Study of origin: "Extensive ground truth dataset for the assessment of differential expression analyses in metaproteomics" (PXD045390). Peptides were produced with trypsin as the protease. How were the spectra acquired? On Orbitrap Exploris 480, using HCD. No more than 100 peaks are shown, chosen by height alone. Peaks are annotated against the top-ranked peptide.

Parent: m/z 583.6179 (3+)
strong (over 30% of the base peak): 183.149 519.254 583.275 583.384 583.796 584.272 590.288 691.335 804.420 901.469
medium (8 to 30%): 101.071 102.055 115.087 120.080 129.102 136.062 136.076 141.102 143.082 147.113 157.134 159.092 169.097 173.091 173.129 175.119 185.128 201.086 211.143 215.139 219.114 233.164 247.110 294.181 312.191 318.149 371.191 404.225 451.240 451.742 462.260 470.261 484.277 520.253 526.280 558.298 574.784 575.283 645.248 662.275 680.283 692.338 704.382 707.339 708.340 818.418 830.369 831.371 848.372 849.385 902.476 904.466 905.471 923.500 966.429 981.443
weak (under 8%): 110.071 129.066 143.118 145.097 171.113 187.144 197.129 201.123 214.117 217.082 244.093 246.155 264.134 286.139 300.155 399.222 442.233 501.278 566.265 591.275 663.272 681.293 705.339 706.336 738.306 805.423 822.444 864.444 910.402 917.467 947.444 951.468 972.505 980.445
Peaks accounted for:
101.071: a1
102.055: Imm-E
136.076: Imm-Y
175.119: y1
246.155: y2
264.134: a2
294.181: internal PIT-H2O
312.191: internal PIT
404.225: y4
442.233: y9-H2O 2+
451.240: y9 2+
451.742: y9 2+ iso1
519.254: y5
520.253: y5 iso1
526.280: y11-H2O 2+
590.288: y6
662.275: b6-H2O
663.272: b6-H2O iso1
680.283: b6
691.335: y7
692.338: y7 iso1
804.420: y8
805.423: y8 iso1
830.369: b8-H2O
831.371: b8-H2O iso1
848.372: b8
901.469: y9
902.476: y9 iso1
972.505: y10
Shortlist:
1. QYSETAPAPITADASAR (prob. 0.99)
Mods: none
Precursor error: -3.3 ppm
Share of listed intensity explained: 38%